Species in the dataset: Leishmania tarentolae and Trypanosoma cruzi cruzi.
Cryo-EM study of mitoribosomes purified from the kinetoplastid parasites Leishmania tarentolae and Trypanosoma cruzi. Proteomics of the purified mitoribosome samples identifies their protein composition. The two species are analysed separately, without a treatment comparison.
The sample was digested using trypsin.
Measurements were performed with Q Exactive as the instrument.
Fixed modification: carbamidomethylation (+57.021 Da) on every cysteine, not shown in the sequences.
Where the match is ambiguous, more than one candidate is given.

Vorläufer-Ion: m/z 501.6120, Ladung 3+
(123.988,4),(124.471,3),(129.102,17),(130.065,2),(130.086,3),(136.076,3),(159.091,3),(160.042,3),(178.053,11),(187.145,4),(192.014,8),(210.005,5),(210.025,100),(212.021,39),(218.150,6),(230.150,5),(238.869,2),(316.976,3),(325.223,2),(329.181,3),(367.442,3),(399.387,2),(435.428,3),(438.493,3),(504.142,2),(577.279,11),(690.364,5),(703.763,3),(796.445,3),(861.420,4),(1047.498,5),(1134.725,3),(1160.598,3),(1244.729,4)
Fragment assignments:
ion	m/z
y2	218.150
y5	577.279
y6	690.364
y8	861.420
y9	1047.498
y10	1160.598
y1-H2O	129.102
y1-NH3	130.086
y3-H2O	329.181
b3-H2O	325.223
b7-NH3	796.445
a2	187.145
W immonium	159.091
Peptide matches:
1) LTKLWGNLTEEAK - 0.99
Modifications: none
Molecular formula: C68H111N17O21
Error: +0.1 ppm
Explained intensity: 25%
Backbone bonds with an ion: 6 of 12
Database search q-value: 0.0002
Organism: Trypanosoma cruzi
Neutral mass: 1501.814 Da